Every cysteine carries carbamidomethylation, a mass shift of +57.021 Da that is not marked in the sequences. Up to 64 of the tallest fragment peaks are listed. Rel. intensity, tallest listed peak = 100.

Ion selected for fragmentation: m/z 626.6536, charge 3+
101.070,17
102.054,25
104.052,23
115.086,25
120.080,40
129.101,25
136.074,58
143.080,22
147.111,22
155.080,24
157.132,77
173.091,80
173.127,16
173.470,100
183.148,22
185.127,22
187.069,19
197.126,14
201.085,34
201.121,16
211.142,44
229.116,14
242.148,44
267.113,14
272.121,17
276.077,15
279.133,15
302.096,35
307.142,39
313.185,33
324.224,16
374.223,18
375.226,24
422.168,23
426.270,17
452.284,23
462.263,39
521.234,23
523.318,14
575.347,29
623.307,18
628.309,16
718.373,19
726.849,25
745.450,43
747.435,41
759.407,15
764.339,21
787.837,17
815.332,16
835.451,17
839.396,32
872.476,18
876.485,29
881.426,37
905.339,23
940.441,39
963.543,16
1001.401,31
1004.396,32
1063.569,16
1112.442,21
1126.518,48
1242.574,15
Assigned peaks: y1 147.111, y2 307.142, y3 422.168, y4 521.234, y6 815.332, y8 1001.401, y12++ 726.849, b2 185.127, b3 242.148, b4 313.185, b5 426.270, b6 523.318, y1-H2O 129.101, y9-NH3 1112.442, a2 157.132, int(IPL) 324.224, int(PLIQ) 452.284, immonium Q 101.070, immonium E 102.054, immonium M 104.052, immonium Y 136.074
Best match: AIGAIPLIQGEYMVDCK, 0.99
Elemental formula: C83H136N20O25S2
Error: -2.0 ppm
From protein: Cathepsin D (ROHU_026445, A0A498LV43)
Organism: Labeo rohita
Observed mass: 1876.939 Da
Order not shown by the fragments: A1-I2, L7-Q9, G10-E11, Y12-M13

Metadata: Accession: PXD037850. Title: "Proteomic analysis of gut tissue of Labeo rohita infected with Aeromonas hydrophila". Origin (species): Labeo rohita. Recorded for this sample: material: intestine tissue; treatment: vehicle (PBS injection); time: 48 hours post infection. Proteins were cut into peptides with trypsin. Setup: Orbitrap Fusion, HCD.